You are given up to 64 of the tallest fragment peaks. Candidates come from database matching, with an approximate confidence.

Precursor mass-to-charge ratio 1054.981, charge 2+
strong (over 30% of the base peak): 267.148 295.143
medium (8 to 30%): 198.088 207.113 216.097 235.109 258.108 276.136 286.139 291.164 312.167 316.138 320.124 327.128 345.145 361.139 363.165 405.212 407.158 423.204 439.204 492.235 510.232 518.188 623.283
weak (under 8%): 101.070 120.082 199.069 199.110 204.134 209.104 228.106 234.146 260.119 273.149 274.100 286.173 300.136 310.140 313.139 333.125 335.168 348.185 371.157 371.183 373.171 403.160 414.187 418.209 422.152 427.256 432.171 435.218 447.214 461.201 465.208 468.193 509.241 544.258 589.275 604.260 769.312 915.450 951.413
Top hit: FFQSFGDLSSADAIM[+57.0215]SNSK, probability 20% / FFQSFGDLSSADAIMSNSK[+57.0215], probability 20%
Measured neutral mass: 2107.947 Da
Explained peaks (best match): 234.146 (y2 +SK) | 348.185 (y3 +N) | 435.218 (y4 +S) | 623.283 (y5 +M[+57.0215]) | 295.143 (b2 +FF) | 423.204 (b3 +Q) | 510.232 (b4 +S) | 267.148 (a2) | 258.108 (internal ADA) | 274.100 (internal SAD) | 286.139 (internal GDL) | 320.124 (internal FGD) | 363.165 (internal FQS) | 373.171 (internal GDLS) | 407.158 (internal SFGD) | 101.070 (Q immonium) | 120.082 (F immonium)

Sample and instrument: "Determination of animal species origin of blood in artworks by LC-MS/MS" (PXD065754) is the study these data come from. Sample conditions: extract: tryptic peptide digest. Peptides were generated by digestion with trypsin. MS/MS acquired on timsTOF HT.